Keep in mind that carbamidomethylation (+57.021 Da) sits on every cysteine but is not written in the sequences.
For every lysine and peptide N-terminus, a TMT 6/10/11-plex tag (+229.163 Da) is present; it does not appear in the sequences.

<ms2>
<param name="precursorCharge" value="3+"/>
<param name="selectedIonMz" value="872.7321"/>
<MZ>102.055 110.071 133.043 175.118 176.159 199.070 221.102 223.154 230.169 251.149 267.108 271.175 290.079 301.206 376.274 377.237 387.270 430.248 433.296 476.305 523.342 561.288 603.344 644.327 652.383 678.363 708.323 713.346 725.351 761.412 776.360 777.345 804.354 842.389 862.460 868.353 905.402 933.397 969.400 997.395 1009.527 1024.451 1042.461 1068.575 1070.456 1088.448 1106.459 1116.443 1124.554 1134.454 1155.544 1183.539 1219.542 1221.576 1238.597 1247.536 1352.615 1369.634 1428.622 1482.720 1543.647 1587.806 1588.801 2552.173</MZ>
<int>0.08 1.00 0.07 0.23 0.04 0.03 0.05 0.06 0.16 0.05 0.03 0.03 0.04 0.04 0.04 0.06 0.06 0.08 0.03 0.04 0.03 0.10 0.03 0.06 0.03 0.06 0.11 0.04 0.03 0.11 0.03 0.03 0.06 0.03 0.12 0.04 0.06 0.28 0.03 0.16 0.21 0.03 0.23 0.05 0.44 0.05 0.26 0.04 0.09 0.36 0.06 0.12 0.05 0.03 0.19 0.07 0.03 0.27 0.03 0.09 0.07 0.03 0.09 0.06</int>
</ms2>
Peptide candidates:
1. AEMM[+15.9949]CEHLMNDFTGTSEVLR (0.98)
Modified residues: oxidation on M4 | Elemental formula: C105[13C]4H175N28[15N]O37S4 | Theoretical neutral mass: 2615.1691 Da | Share of listed intensity explained: 81% | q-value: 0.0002 | Species: Nematostella vectensis | Neutral mass: 2615.174 Da | Residues whose order the peaks leave open: G14-T15, S16-E17, V18-L19
Annotated peaks:
m/z 102.055: immonium E
m/z 110.071: immonium H
m/z 133.043: immonium C(cam)
m/z 175.118: y1
m/z 223.154: internal HL-CO
m/z 230.169: tag ion
m/z 251.149: internal HL
m/z 267.108: internal EH
m/z 271.175: y2-NH3
m/z 290.079: internal CE
m/z 301.206: b1
m/z 387.270: y3
m/z 430.248: b2
m/z 561.288: b3
m/z 603.344: y5
m/z 644.327: b4-CH4SO
m/z 708.323: b4
m/z 761.412: y7
m/z 804.354: b5-CH4SO
m/z 862.460: y8
m/z 868.353: b5
m/z 933.397: b6-CH4SO
m/z 969.400: a6
m/z 997.395: b6
m/z 1009.527: y9
m/z 1070.456: b7-CH4SO
m/z 1106.459: b17-H2O²⁺
m/z 1116.443: b7-H2O
m/z 1124.554: y10
m/z 1134.454: b7
m/z 1183.539: b8-CH4SO
m/z 1219.542: a8
m/z 1221.576: y11-NH3
m/z 1238.597: y11
m/z 1247.536: b8
m/z 1352.615: y12-NH3
m/z 1369.634: y12
m/z 1428.622: b10-CH4SO
m/z 1482.720: y13
m/z 1543.647: b11-CH4SO

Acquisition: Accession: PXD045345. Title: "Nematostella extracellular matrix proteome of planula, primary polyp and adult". Organism(s): Nematostella vectensis. Conditions of this sample: material: decellularized mesoglea (extracellular matrix). Enzymatic digestion was performed using trypsin. The instrument in this experiment was Q Exactive.